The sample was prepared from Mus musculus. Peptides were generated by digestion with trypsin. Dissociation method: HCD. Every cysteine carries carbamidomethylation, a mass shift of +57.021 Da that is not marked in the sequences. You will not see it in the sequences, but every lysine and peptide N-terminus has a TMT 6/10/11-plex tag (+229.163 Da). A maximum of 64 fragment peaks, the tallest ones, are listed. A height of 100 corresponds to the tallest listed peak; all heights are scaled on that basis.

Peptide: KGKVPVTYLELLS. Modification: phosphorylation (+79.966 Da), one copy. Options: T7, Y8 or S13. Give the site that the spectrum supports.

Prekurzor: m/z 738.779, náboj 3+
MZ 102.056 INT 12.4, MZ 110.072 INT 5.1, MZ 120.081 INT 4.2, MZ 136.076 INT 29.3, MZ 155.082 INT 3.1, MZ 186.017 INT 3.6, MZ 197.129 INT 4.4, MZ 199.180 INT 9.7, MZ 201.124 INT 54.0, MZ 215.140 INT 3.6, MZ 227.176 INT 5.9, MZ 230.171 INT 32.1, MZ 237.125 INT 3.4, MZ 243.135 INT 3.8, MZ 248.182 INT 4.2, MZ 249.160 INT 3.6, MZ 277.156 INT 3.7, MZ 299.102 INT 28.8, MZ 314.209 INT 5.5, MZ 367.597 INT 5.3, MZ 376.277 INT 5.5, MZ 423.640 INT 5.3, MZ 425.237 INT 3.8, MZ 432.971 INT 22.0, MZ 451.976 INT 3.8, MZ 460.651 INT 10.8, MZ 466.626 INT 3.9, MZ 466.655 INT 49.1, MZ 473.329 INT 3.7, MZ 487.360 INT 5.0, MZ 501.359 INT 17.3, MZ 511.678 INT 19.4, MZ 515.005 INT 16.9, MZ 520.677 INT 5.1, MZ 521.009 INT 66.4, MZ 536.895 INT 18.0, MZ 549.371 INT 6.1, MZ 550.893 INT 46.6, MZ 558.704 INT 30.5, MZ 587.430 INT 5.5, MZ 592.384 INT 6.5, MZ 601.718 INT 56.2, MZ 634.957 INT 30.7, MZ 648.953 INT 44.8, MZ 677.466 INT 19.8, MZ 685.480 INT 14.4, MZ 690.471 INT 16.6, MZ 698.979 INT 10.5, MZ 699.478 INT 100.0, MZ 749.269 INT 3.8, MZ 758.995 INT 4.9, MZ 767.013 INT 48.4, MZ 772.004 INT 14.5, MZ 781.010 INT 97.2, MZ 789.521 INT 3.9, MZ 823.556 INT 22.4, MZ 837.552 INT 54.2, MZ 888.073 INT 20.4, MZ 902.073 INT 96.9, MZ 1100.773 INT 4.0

The position is S13, as in KGKVPVTYLELLS(ph). There is a fit between b8++ at 781.010, b9++ at 837.552 and b10++ at 902.073 and S13, and none between b8++ at 781.010, b9++ at 837.552 and b10++ at 902.073 and Y8. Compatible with b7++ at 699.478, b8++ at 781.010 and b10++ at 902.073: S13. Not compatible: T7.

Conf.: firm, 99%
Annotated peaks: {"y1": 186.017, "y2": 299.102, "b1": 587.430, "b3++": 501.359, "b4": 1100.773, "b4++": 550.893, "b6++": 648.953, "b7++": 699.478, "b8++": 781.010, "b9++": 837.552, "b10++": 902.073, "y2-H3PO4": 201.124, "y3-H3PO4": 314.209, "b7-H2O++": 690.471, "b8-H2O++": 772.004, "int VP": 197.129, "int LL-CO": 199.180, "int LE-CO": 215.140, "int LL": 227.176, "int LE": 243.135, "int YL-CO": 249.160, "int YL": 277.156, "immonium E": 102.056, "immonium Y": 136.076, "whole tag": 230.171}